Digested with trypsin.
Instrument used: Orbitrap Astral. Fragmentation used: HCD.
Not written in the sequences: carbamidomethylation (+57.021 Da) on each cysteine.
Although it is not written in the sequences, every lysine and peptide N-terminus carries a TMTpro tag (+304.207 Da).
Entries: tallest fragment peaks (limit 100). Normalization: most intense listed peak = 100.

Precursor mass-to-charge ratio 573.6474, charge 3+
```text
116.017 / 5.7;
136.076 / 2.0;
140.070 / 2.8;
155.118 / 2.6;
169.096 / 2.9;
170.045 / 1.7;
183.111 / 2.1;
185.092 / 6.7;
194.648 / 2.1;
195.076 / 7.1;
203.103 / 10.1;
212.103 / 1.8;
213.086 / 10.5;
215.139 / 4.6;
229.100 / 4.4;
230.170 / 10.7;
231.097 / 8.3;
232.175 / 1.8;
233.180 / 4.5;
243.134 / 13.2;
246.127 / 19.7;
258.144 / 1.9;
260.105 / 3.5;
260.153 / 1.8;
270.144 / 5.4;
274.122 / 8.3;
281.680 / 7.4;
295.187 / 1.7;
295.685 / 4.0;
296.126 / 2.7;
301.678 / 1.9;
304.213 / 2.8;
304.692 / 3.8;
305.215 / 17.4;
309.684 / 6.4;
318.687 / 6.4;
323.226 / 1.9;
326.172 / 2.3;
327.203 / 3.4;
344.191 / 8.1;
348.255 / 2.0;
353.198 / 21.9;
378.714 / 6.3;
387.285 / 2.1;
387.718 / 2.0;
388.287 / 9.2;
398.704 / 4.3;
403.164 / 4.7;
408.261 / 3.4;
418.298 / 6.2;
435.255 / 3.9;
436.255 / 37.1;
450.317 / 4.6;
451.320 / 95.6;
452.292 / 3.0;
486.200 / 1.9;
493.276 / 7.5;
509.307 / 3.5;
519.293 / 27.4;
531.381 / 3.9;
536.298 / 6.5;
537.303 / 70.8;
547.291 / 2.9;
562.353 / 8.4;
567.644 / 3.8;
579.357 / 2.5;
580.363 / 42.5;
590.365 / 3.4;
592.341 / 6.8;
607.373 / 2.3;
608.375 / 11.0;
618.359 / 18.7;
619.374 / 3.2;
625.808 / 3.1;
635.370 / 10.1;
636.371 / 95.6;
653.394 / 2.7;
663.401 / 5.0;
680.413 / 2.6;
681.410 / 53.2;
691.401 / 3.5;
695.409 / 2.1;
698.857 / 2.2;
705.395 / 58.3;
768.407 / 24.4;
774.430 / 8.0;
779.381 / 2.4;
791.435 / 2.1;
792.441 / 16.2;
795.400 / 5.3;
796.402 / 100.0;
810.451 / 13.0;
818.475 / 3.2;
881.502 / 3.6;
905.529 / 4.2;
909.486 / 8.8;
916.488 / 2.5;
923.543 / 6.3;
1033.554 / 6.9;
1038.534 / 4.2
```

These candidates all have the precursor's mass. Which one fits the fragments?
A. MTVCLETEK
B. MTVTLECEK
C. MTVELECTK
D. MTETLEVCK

A
b and y ions that find a matching peak: 11 for A, 5 for B, 4 for C and 3 for D.

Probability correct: 99%
Assigned peaks:
ion	m/z
b4	796.402
y1	451.320
b3	636.371
b2	537.303
y3	681.410
y2	580.363
b1	436.255
b2-H2O	519.293
a4	768.407
CL-CO internal	246.127
b3-H2O	618.359
tag ion	305.215
y4-H2O	792.441
LE internal	243.134
y4	810.451
a3	608.375
ET-H2O internal	213.086
ET-CO internal	203.103
b5	909.486
y2-H2O	562.353
ET internal	231.097
CL internal	274.122
y2-H2O++	281.680
y5	923.543
y3-H2O	663.401
CLE internal	403.164
LE-CO internal	215.139
b6	1038.534
y5-H2O	905.529
p-H2O+++	567.644
VC internal	260.105
a2	509.307
a1	408.261